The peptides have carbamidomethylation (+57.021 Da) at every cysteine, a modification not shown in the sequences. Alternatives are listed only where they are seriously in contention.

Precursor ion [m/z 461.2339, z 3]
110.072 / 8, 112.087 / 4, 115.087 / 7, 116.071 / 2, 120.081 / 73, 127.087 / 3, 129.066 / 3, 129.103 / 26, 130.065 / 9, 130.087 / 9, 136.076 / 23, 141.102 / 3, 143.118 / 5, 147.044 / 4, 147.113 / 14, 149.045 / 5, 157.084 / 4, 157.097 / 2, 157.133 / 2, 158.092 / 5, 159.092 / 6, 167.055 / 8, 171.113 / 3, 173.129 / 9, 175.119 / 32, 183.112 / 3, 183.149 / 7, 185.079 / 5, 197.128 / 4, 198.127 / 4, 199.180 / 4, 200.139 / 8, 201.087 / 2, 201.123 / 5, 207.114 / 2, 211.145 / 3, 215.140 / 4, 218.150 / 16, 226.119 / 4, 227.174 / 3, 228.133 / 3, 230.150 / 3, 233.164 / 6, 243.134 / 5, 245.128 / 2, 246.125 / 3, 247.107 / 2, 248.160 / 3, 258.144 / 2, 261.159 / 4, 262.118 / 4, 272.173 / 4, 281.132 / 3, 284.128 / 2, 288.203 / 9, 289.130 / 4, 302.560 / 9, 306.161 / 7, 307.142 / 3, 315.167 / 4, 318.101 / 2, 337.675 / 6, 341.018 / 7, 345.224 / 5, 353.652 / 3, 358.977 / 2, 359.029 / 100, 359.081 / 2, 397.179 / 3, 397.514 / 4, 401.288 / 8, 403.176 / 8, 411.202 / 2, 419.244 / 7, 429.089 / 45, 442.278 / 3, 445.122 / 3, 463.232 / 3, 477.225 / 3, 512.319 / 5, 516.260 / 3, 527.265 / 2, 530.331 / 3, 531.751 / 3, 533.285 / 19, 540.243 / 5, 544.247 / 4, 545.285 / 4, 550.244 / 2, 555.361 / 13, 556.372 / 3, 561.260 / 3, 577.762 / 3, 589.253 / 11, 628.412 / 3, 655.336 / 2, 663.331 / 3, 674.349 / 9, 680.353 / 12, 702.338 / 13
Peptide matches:
1) MRDWLFNIMR (99%)
Modified residues: none; Theoretical neutral mass: 1380.6795 Da; Mass error: +0.3 ppm; Cleavages seen: 7 of 9; Protein's organism: Tenebrio molitor; Precursor neutral mass: 1380.680 Da
Assigned peaks: imm(R-NH3) (112.09); imm(F) (120.08); y1-NH3 (158.09); imm(W) (159.09); y1 (175.12); y2-NH3 (289.13); y2 (306.16); b3 (403.18); y3 (419.24); y4-NH3 (516.26); y4 (533.29); a4 (561.26); b4 (589.25); y5-NH3 (663.33); y5 (680.35); b5 (702.34)

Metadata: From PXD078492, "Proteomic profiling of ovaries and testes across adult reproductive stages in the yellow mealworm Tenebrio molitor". The sample was obtained from Tenebrio molitor. Sample details: material: ovary; time: 1 days post-eclosion. Enzyme used for proteolysis: trypsin. Recorded with HCD fragmentation (instrument: Q Exactive HF).